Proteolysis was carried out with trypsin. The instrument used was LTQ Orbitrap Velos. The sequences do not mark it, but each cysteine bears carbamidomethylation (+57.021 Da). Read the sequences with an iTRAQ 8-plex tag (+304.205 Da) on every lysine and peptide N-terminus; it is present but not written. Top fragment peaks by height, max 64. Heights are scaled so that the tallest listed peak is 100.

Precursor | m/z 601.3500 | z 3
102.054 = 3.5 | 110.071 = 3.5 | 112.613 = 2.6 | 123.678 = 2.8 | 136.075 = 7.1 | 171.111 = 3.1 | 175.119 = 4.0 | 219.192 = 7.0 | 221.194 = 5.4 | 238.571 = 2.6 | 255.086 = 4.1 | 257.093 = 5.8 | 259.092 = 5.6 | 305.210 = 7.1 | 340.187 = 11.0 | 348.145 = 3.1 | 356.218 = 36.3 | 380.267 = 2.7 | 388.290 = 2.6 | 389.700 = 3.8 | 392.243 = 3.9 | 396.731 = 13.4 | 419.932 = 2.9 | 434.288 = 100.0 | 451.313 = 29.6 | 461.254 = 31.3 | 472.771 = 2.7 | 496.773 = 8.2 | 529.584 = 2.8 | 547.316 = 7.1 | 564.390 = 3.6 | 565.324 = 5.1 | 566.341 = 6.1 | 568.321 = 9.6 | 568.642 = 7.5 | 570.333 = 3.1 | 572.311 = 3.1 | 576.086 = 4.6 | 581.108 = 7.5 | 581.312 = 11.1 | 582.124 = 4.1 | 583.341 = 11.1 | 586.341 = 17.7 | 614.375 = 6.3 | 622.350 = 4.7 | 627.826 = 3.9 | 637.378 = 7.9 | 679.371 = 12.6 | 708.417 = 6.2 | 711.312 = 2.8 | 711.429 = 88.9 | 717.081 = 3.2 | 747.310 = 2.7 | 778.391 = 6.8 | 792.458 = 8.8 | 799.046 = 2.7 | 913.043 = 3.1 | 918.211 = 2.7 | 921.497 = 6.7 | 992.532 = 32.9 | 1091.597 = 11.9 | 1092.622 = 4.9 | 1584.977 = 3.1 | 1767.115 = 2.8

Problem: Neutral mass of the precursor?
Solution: It is 1801.028 Da, since (m/z − 1.00728) × 3 gives that value.

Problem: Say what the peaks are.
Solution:
451.313,y1+
614.375,y2+
711.429,y3+
356.218,y3++
622.350,b3+
679.371,b4+
792.458,b5+
921.497,b6+
992.532,b7+
1091.597,b8+
434.288,y1-NH3+
171.111,int. GL
102.054,imm E
136.075,imm Y
305.210,tag ion

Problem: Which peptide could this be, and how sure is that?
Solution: AM(ox)VGLEAVPYK
P(correct): 0.99

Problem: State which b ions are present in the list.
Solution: b3, b4, b5, b6, b7 and b8.

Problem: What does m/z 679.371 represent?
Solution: Peak at m/z 679.371, assigned b4+: the first 4 residues (AMVG), charge 1+.

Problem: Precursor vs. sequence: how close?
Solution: theoretical_mz=601.3496; error=+0.7 ppm.